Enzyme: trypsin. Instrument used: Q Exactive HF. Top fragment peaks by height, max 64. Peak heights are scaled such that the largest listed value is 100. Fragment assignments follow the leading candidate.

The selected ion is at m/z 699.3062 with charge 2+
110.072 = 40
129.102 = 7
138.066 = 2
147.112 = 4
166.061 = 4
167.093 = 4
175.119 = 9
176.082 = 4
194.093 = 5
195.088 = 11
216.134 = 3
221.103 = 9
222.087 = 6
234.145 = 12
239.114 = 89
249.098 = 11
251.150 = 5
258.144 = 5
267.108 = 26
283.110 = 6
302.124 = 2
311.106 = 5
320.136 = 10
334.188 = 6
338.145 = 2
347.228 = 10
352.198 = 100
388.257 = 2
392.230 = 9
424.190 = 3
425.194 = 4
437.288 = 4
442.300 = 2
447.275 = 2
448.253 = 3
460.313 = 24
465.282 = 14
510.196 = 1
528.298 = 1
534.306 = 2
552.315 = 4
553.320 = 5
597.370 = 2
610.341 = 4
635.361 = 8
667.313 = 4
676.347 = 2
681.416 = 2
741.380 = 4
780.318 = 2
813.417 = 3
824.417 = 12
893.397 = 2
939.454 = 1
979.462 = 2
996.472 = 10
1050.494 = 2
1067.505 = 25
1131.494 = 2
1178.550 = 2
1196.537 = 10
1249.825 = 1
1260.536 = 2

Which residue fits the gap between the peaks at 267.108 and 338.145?
A difference of 71.037 is observed; it matches alanine (A), residue mass 71.037.

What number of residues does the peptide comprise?
13 residues in total.

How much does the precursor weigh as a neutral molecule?
1396.598 Da. Working: subtract the proton mass 1.00728 from the m/z, then multiply by 2.

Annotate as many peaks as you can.
  175.119 y1
  553.320 y5
  610.341 y6
  741.380 y7
  1131.494 y11
  1260.536 y12
  267.108 b2
  338.145 b3
  510.196 b5
  824.417 y8-64
  996.472 y10-64
  1067.505 y11-64
  249.098 b2-18
  320.136 b3-18
  239.114 a2
  110.072 imm. H

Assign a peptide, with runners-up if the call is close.
HEAGDM[Oxidation]MGGHAIR
Estimated confidence: 95%

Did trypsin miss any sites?
None.

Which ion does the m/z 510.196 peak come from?
The peak at m/z 510.196 is assigned to b5, which represents the first 5 residues (HEAGD), charge 1+.

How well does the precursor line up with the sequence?
The calculated value is m/z 699.3061, and the resulting error is +0.2 ppm.